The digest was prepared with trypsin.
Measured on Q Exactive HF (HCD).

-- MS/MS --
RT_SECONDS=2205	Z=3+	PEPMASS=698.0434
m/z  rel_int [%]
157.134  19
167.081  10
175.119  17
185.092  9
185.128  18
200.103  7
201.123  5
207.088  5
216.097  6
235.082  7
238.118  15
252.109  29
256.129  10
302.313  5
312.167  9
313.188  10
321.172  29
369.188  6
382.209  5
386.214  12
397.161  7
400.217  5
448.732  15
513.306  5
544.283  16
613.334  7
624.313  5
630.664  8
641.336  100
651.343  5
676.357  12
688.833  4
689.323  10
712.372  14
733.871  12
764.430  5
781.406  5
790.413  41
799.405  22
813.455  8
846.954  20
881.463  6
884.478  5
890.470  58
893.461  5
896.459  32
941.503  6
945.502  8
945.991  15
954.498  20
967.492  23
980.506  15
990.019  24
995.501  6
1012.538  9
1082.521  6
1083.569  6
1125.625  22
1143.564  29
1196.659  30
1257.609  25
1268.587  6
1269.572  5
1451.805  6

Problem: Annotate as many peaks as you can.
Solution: 157.134 is a2, 167.081 is internal-PS-H2O, 175.119 is y1, 185.092 is internal-PS, 185.128 is b2, 200.103 is internal-AQ, 201.123 is internal-SL, 216.097 is internal-QS, 238.118 is internal-APS-H2O, 256.129 is internal-APS, 312.167 is y6-H2O 2+, 313.188 is b3, 321.172 is y6 2+, 369.188 is y3-NH3, 382.209 is b4-H2O, 386.214 is y3, 400.217 is b4, 448.732 is y9 2+, 513.306 is b5, 544.283 is y5, 624.313 is y6-NH3, 641.336 is y6, 676.357 is y13 2+, 712.372 is y7, 733.871 is y14 2+, 790.413 is y15 2+, 799.405 is y8, 846.954 is y16 2+, 881.463 is y17-H2O 2+, 890.470 is y17 2+, 896.459 is y9, 945.502 is y18-H2O 2+, 945.991 is y18-NH3 2+, 954.498 is y18 2+, 967.492 is y10, 990.019 is y19 2+, 1082.521 is y11, 1125.625 is b10, 1196.659 is b11

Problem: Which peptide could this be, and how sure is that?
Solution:
1. IAQSLIDRLDAPSAPGTPNR (99%)